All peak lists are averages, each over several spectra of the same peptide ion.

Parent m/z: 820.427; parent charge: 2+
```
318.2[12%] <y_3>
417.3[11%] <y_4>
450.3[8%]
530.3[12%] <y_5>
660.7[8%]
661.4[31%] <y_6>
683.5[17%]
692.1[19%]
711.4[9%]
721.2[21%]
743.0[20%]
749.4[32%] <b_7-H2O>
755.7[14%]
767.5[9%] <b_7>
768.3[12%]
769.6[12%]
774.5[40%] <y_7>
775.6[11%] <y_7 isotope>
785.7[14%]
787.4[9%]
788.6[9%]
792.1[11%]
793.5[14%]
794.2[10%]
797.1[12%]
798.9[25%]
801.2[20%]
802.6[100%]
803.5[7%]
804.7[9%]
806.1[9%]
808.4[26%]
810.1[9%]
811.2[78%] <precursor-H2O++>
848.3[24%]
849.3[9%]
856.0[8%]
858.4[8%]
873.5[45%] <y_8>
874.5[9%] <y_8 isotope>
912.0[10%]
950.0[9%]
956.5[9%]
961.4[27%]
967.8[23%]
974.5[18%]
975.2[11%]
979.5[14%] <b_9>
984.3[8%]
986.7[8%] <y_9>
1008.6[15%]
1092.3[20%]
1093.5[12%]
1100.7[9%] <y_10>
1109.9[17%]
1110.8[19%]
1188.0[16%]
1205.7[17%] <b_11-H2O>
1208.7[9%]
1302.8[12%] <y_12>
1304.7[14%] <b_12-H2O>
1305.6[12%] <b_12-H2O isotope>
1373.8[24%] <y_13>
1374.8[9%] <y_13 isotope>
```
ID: EHADSNIVIMLVGNK, probability 99%
PTMs: none | Calculated mass: 1638.8399 Da | Bond coverage: 10 of 14 | From protein: GTP-binding protein ypt3 (ypt3, P17610) | Order taken from the database: E1-H2, D4-S5, G13-K15

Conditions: The sample is from Schizosaccharomyces pombe. Peptides were fragmented with CID. Fragment tolerance: 0.5 m/z.